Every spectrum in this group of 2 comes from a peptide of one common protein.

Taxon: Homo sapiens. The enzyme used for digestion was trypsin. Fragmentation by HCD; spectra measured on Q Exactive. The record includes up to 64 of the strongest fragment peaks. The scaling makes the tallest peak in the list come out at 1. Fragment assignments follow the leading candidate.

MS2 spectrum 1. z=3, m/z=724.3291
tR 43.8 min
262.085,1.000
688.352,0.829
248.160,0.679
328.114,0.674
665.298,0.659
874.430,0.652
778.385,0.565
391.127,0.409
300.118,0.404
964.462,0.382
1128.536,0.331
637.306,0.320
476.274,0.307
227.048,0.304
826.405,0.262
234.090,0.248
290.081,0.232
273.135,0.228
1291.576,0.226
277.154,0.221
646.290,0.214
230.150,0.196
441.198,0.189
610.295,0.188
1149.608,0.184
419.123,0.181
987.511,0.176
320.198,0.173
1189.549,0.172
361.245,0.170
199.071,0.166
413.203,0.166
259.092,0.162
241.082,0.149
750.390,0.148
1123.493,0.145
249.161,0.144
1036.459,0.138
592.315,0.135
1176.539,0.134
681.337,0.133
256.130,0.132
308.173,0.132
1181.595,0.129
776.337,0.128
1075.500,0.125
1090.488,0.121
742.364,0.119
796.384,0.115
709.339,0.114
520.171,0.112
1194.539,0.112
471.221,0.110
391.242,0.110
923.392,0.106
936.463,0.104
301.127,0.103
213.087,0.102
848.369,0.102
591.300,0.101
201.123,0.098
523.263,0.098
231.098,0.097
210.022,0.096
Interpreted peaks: 248.160 y(2), 361.245 y(3), 476.274 y(4), 591.300 y(5), 688.352 y(6), 874.430 y(7), 987.511 y(8), 1181.595 y(9), 742.364 y(13)²⁺, 826.405 y(15)²⁺, 637.306 y(17)³⁺, 262.085 b(2), 391.127 b(3), 520.171 b(4), 230.150 y(2)-H2O, 234.090 a(2), 256.130 int(PAS), 328.114 int(PDD), 419.123 int(C(+57.02)EE), 441.198 int(PDDI), 471.221 int(PASSGA)
Proposed peptides:
1. TC(+57.02)EEPASSGAH(+57.02)IWPDDITK 90%

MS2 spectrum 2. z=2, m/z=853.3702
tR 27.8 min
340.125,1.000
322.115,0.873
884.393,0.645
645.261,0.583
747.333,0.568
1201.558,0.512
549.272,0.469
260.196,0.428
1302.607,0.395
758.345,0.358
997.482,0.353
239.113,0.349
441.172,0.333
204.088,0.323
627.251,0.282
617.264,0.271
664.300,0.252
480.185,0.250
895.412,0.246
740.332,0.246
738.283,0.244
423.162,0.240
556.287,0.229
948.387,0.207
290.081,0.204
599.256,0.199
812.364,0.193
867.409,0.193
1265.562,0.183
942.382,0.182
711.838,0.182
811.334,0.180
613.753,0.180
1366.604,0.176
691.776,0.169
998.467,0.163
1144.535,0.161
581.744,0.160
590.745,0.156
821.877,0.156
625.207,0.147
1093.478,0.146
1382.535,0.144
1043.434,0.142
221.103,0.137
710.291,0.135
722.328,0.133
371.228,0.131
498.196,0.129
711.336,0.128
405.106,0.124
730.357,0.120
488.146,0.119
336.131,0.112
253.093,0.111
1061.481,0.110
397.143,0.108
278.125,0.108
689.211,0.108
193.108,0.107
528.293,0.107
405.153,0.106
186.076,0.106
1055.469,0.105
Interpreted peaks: 260.196 y(2), 549.272 y(4), 664.300 y(5), 811.334 y(6), 948.387 y(7), 1061.481 y(8), 1265.562 y(10), 1366.604 y(11), 340.125 b(3), 441.172 b(4), 498.196 b(5), 645.261 b(6), 758.345 b(7), 895.412 b(8), 371.228 y(3)-H2O, 747.333 y(6)-CH4SO, 884.393 y(7)-CH4SO, 997.482 y(8)-CH4SO, 1201.558 y(10)-CH4SO, 1302.607 y(11)-CH4SO, 322.115 b(3)-H2O, 423.162 b(4)-H2O, 480.185 b(5)-H2O, 627.251 b(6)-H2O, 740.332 b(7)-H2O, 1382.535 b(12)-CH4SO, 617.264 a(6), 867.409 a(8), 221.103 int(HT-H2O), 239.113 int(HT), 253.093 int(N(+0.98)H), 290.081 int(C(+57.02)E), 405.106 int(DC(+57.02)E)
Proposed peptides:
1. SN(+0.98)HTGFLHM(+15.99)DC(+57.02)EIK 98%

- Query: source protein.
  Inactive rhomboid protein 2 (RHBDF2, Q6PJF5).

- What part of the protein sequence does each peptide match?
  TCEEPASSGAHIWPDDITK (555-573), SNHTGFLHMDCEIK (583-596).

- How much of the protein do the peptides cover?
  Coverage 4% (33/856 residues).